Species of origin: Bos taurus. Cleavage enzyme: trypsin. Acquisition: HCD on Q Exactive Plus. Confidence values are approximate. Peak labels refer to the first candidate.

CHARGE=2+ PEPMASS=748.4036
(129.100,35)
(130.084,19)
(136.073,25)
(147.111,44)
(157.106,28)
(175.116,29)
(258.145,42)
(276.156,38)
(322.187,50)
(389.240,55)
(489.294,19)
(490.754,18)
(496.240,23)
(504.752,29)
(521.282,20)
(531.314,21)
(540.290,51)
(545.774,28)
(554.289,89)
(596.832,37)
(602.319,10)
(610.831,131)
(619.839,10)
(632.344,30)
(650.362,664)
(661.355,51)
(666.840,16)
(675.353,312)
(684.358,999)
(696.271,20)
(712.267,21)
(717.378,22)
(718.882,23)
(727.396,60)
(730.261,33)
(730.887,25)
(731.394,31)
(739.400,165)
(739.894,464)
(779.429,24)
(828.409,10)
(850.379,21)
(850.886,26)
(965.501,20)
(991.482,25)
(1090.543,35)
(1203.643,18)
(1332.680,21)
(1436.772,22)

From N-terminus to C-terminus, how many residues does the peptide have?
It contains 12 residues.

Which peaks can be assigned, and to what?
- y(1)+, 147.11
- y(2)+, 276.16
- y(3)+, 389.24
- y(6)+, 779.43
- y(8)+, 965.50
- b(4)+, 531.31
- b(6)+, 717.38
- b(8)++, 504.75
- b(9)++, 554.29
- b(10)++, 610.83
- b(11)++, 675.35
- y(1)-NH3+, 130.08
- y(2)-H2O+, 258.15
- y(11)-H2O++, 661.36
- b(7)-NH3+, 828.41
- b(8)-NH3+, 991.48
- b(8)-NH3++, 496.24
- b(9)-NH3+, 1090.54
- b(9)-NH3++, 545.77
- b(10)-NH3++, 602.32
- b(11)-NH3+, 1332.68
- b(11)-NH3++, 666.84
- p-H2O++, 739.40
- p-NH3++, 739.89
- imm(Y), 136.07

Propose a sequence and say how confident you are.
RAFRGEQYVLEK
Estimated confidence: 99%
Other possibilities: none found